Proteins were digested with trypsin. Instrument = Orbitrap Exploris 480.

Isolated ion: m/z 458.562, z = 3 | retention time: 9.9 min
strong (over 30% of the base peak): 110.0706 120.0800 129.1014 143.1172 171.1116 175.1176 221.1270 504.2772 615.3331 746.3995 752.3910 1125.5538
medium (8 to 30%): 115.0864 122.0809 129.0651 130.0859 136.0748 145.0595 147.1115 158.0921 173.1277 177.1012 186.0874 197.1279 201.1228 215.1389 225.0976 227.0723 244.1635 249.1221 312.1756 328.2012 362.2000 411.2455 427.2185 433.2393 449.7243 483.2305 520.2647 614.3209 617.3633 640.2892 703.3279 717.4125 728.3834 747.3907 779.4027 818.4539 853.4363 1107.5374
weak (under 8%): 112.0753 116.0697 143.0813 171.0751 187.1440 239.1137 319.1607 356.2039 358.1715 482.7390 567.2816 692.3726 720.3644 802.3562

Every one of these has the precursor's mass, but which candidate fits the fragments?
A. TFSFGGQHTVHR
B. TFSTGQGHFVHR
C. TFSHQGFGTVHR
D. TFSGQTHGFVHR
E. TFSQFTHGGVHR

Answer: D, TFSGQTHGFVHR.

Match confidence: confident, 99%
Explained peaks:
221.1270 → a2
175.1176 → y1
615.3331 → y5
110.0706 → imm(H)
752.3910 → y6
120.0800 → imm(F)
1125.5538 → y10
853.4363 → y7
158.0921 → y1-NH3
1107.5374 → y10-H2O
312.1756 → y2
411.2455 → y3
186.0874 → int. GQ
249.1221 → b2
145.0595 → int. SG
427.2185 → y7++
239.1137 → int. TH
482.7390 → y8-NH3++
Further peaks fit a co-eluting peptide: AVELAANTK (2+), giving y1 147.1115, b2 171.1116, y3 362.2000, y4 433.2393, y5 504.2772, y7 746.3995